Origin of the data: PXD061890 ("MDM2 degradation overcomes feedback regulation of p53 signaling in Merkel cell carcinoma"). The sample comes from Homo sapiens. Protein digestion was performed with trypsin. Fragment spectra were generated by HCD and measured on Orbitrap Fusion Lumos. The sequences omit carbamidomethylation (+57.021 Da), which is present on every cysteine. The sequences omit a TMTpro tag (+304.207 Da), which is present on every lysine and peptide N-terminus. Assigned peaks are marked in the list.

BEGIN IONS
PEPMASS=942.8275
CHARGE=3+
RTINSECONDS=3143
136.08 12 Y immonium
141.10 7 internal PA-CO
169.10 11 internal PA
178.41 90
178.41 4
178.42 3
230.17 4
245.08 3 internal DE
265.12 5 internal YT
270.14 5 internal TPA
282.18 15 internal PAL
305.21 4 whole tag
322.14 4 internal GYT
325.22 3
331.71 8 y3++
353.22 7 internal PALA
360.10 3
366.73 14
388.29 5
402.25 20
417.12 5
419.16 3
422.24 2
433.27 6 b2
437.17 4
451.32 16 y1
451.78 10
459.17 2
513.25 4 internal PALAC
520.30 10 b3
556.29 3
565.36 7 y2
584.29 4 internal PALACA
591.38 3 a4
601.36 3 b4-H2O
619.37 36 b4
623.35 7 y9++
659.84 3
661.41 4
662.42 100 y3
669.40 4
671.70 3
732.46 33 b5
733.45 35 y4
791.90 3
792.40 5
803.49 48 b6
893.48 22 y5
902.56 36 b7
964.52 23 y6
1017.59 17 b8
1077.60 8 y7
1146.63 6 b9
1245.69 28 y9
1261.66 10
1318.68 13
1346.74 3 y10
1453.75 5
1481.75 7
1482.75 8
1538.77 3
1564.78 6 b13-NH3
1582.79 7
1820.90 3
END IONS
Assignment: GASVLAVDENGYTPALACAPNK (strong, 90%)
Monoisotopic mass: 2825.4879 Da | Precursor error: -9.6 ppm | Bond coverage: 17 of 21 | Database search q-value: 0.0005 | From protein: Serine/threonine-protein phosphatase 6 regulatory ankyrin repeat subunit A (ANKRD28, O15084) | Residues: 949-970 | Species: Homo sapiens | Observed mass: 2825.461 Da | Order taken from the database: G1-A2, N10-Y12, P14-A15